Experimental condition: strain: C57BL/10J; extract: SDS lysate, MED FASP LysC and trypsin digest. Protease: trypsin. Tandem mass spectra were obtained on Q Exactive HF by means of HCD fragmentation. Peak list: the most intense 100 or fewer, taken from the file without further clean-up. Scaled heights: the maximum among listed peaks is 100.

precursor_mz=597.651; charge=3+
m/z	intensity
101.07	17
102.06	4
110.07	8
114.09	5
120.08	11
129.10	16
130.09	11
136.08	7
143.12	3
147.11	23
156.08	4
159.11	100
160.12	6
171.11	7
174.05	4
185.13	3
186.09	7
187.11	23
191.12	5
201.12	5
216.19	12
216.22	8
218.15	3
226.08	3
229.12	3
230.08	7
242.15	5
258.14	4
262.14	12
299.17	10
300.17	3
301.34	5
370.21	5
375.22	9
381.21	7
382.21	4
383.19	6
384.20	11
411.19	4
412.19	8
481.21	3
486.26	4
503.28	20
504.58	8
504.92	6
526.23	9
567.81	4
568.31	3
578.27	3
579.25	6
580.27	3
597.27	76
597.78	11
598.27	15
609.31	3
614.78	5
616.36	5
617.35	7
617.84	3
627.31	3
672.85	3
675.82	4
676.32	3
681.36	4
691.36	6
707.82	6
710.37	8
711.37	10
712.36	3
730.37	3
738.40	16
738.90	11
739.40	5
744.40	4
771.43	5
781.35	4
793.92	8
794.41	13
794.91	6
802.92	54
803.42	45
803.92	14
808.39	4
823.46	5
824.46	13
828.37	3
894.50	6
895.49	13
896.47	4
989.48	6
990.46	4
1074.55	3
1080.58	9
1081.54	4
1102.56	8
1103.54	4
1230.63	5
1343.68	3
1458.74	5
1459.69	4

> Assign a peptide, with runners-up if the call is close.
SVENQVRYAQIQLDK (99%)

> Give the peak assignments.
101.07 (imm Q) | 102.06 (imm E) | 129.10 (y1-H2O) | 130.09 (y1-NH3) | 136.08 (imm Y) | 147.11 (y1) | 159.11 (a2) | 160.12 (a2 iso1) | 187.11 (b2) | 201.12 (int. VE-CO) | 229.12 (int. VE) | 242.15 (int. QI) | 262.14 (y2) | 375.22 (y3) | 486.26 (y4-NH3) | 503.28 (y4) | 567.81 (y9²⁺) | 616.36 (y5) | 617.35 (y10²⁺) | 738.40 (y12²⁺) | 738.90 (y12²⁺ iso1) | 739.40 (y12²⁺ iso2) | 793.92 (y13-H2O²⁺) | 794.41 (y13-NH3²⁺) | 794.91 (y13-NH3²⁺ iso1) | 802.92 (y13²⁺) | 803.42 (y13²⁺ iso1) | 803.92 (y13²⁺ iso2)
Probable second peptide in the scan: LGQALTEVYAK, charge 2, m/z 596.83; its peaks: 171.11 (b2) | 218.15 (y2) | 299.17 (b3) | 370.21 (b4) | 381.21 (y3) | 710.37 (y6) | 823.46 (y7) | 894.50 (y8)